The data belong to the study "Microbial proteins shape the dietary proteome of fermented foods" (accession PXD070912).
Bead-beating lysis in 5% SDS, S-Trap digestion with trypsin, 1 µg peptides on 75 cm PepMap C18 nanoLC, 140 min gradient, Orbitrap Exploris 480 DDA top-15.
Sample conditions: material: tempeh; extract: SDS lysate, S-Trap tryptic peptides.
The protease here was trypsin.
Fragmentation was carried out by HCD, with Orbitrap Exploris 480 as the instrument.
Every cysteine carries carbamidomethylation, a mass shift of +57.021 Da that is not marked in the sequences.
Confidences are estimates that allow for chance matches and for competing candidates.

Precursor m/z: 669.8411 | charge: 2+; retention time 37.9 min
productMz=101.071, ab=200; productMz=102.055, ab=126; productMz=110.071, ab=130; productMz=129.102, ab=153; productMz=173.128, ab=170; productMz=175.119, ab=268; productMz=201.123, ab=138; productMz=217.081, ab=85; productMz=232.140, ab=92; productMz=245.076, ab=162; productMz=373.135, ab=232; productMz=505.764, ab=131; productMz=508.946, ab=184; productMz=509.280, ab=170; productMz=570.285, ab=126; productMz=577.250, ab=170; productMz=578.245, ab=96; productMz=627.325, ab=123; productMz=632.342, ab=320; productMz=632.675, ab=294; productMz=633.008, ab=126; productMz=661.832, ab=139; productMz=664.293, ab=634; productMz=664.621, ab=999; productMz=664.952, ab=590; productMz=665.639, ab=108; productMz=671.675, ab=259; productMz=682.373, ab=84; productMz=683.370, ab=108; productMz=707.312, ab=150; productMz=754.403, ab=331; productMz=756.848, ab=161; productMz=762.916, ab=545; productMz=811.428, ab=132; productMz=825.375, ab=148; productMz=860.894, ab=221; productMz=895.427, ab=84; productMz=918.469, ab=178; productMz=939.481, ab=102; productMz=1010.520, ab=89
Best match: SLEAQQHLAEGR, good, 90%
Calculated mass: 1337.6688 Da | Mass error: -0.8 ppm | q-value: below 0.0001 | Order taken from the database: S1-L2, E3-Q6, H7-E10
Peak annotations:
* 175.119 = y1
* 232.140 = y2
* 682.373 = y6
* 201.123 = b2
* 173.128 = a2
* 101.071 = imm(Q)
* 102.055 = imm(E)
* 110.071 = imm(H)